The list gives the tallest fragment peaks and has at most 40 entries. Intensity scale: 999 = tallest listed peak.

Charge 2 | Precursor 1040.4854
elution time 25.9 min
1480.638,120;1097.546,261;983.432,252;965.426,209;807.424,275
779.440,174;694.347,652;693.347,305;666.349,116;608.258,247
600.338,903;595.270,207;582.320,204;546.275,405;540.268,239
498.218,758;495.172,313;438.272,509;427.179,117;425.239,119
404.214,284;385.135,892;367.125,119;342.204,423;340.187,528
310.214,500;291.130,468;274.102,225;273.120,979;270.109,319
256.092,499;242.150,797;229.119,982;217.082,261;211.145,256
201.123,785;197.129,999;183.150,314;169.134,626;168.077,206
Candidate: DLLSEYDFPGDDLPVIQGS
Certainty: 90%
PTMs: none | Cleavages seen: 6 of 18 | Precursor neutral mass: 2078.956 Da
Peak labels: 201.123 is a2; 229.119 is b2; 270.109 is int(PGD); 273.120 is y3-H2O; 274.102 is y3-NH3; 291.130 is y3; 310.214 is int(LPV); 342.204 is b3; 385.135 is int(PGDD); 404.214 is y4; 425.239 is int(DLPV); 438.272 is int(PVIQ); 495.172 is int(SEYD); 498.218 is int(PGDDL); 540.268 is b5-H2O; 582.320 is y6-H2O; 595.270 is int(PGDDLP); 600.338 is y6; 965.426 is b8-H2O; 983.432 is b8; 1097.546 is y11; 1480.638 is b13

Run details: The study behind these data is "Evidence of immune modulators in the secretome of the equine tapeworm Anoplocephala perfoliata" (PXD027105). The protein sample was treated with trypsin for digestion. Spectrometer: Q Exactive HF.